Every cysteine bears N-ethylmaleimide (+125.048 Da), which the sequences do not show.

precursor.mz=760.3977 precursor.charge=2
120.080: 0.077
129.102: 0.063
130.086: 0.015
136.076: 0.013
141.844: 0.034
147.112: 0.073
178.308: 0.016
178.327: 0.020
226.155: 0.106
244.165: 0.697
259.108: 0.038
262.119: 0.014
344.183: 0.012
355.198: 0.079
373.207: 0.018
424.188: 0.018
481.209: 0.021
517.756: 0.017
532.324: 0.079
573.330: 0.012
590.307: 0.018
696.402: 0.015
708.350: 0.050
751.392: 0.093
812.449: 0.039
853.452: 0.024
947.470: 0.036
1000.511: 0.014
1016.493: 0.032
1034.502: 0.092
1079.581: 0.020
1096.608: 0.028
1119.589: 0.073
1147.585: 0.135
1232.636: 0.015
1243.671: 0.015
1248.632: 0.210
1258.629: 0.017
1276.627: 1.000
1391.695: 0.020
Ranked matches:
1. [Acetyl]-SFFGARPAASLEPK, 0.99
Modifications: acetylation on the N-terminus
Elemental formula: C70H106N18O20
Monoisotopic mass: 1518.7831 Da
Precursor mass error: -1.5 ppm
Share of listed intensity explained: 91%
Backbone bonds with an ion: 9 of 13
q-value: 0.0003
Precursor neutral mass: 1518.781 Da
Fragment annotation: immonium F at 120.080, y1-H2O at 129.102, y1-NH3 at 130.086, y1 at 147.112, y2-H2O at 226.155, y2 at 244.165, b2-H2O at 259.108, y3-H2O at 355.198, y3 at 373.207, b3 at 424.188, b4 at 481.209, b10 2+ at 517.756, b6 at 708.350, precursor-H2O 2+ at 751.392, y8 at 812.449, b9 at 947.470, b10-H2O at 1016.493, b10 at 1034.502, y11-NH3 at 1079.581, y11 at 1096.608, a11 at 1119.589, b11 at 1147.585, y12 at 1243.671, a12 at 1248.632, b12-H2O at 1258.629, b12 at 1276.627

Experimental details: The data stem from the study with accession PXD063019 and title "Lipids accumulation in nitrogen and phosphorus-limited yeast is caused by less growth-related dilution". The study's record names Yarrowia lipolytica and Rhodotorula toruloides. Sample details: strain: IFO0880; material: cells; method: label-free data-dependent acquisition, Orbitrap Fusion Lumos. The digestion used trypsin. MS/MS fragmentation: HCD.